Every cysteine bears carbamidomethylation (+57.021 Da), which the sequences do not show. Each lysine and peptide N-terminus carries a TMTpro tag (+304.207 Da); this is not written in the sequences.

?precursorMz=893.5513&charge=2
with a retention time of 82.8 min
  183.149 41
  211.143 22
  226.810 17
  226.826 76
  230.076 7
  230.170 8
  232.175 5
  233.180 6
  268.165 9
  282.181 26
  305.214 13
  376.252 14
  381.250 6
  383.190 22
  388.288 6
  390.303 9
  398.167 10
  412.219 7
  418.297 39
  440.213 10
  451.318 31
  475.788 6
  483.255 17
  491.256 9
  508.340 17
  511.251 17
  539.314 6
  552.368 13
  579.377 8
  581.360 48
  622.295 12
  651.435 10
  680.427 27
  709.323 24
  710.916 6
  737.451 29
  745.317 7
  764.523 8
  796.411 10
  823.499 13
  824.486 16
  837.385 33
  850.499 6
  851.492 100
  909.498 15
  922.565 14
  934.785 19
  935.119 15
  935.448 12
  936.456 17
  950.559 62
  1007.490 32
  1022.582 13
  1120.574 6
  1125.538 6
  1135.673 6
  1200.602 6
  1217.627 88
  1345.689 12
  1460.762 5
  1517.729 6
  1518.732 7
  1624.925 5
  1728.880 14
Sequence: AYGAELILVTK, probability 0.90
Modified residues: only the fixed ones; Molecular formula: C71[13C]14H142N14[15N]4O22; Matched intensity: 12%; Cleavages seen: 8 of 10; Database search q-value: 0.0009; Precursor neutral mass: 1785.088 Da
Matched peaks:
* 451.318 = y1
* 909.498 = b6
* 376.252 = b1
* 305.214 = tag ion
* 1022.582 = b7
* 552.368 = y2
* 651.435 = y3
* 796.411 = b5
* 764.523 = y4
* 1135.673 = b8
* 539.314 = b2
Probably mixed in: IYVGNVPIGDGAPIAVQSMTNTR (3+, m/z 893.15): y4 491.256, b2 581.360, y5 622.295, b3 680.427, b4 737.451, y7 837.385, b5 851.492, y8 936.456, b6 950.559, y9 1007.490, y10 1120.574, y11 1217.627, y13 1345.689, y15 1517.729

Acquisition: Proteolysis was carried out with trypsin. Acquisition was done on Orbitrap Fusion Lumos.